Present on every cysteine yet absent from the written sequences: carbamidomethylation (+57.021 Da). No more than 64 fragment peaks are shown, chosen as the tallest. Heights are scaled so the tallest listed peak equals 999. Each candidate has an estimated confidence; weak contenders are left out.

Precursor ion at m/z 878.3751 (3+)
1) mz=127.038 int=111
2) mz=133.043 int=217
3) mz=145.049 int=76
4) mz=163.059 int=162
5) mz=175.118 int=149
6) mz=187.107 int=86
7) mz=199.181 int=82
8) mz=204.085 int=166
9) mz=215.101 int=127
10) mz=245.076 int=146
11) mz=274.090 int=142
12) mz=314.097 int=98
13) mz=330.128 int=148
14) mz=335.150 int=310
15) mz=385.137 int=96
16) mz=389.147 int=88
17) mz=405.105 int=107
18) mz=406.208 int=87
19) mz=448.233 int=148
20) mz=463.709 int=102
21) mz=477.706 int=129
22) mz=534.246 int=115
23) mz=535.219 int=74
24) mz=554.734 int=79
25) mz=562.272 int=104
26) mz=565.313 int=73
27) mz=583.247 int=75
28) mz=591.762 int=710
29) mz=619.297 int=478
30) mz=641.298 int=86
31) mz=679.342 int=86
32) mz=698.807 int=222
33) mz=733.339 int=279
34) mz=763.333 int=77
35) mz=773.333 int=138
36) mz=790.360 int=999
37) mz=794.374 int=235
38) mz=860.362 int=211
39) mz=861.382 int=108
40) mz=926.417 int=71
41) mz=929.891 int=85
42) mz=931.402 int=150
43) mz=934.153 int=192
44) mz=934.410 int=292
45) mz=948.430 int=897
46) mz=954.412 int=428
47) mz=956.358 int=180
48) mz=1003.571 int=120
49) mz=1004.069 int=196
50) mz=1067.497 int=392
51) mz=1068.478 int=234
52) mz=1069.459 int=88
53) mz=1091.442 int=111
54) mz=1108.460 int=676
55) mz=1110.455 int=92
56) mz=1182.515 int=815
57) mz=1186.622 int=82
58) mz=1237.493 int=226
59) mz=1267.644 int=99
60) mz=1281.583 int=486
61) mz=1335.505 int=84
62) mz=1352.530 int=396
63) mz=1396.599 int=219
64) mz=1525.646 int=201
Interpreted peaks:
* 175.12 = y1 +R
* 335.15 = y2 +C
* 448.23 = y3 +L
* 562.27 = y4 +N
* 619.30 = y5 +G
* 733.34 = y6 +N
* 790.36 = y7 +G
* 948.43 = y9 +AS
* 1108.46 = y10 +C
* 554.73 = y10^2
* 1237.49 = y11 +E
* 1352.53 = y12 +D
* 565.31 = b5
* 679.34 = b6 +N
* 794.37 = b7 +D
* 954.41 = b8 +C
* 477.71 = b8^2
* 1067.50 = b9 +I
* 534.25 = b9^2
* 1182.52 = b10 +D
* 591.76 = b10^2
* 1281.58 = b11 +V
* 641.30 = b11^2
* 1396.60 = b12 +D
* 698.81 = b12^2
* 1525.65 = b13 +E
* 763.33 = b13^2
* 773.33 = y7-NH3
* 860.36 = y8-NH3
* 931.40 = y9-NH3
* 1091.44 = y10-NH3
* 1335.51 = y12-NH3
* 583.25 = b10-NH3^2
* 199.18 = a2
* 926.42 = a8
* 187.11 = DV-CO internal
* 215.10 = DV internal
* 245.08 = DE internal
* 330.13 = DVD internal
* 389.15 = DCI internal
* 405.11 = DEC internal
* 133.04 = Imm-C(cam)
Top hit: ILSHNNDCIDVDECASGNGNLCR
Match confidence: 99%
Molecular formula: C102H165N35O41S3
Calculated monoisotopic mass: 2632.1064 Da
Precursor mass error: -1.1 ppm
Bond coverage: 17 of 22
Protein match: Fibrillin-1 (FBN1, P35555)
Location: 1921-1943
Organism: Homo sapiens
Observed mass: 2632.103 Da
Residues whose order the peaks leave open: I1-N5, A15-S16

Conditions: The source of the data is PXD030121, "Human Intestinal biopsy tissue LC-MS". Species of origin: Homo sapiens. Sample conditions: material: colon biopsy tissue; clinical group: severe ulcerative colitis; treatment: none (no infliximab history). The proteins had been digested by trypsin. Fragmentation: HCD; instrument: Orbitrap Exploris 480.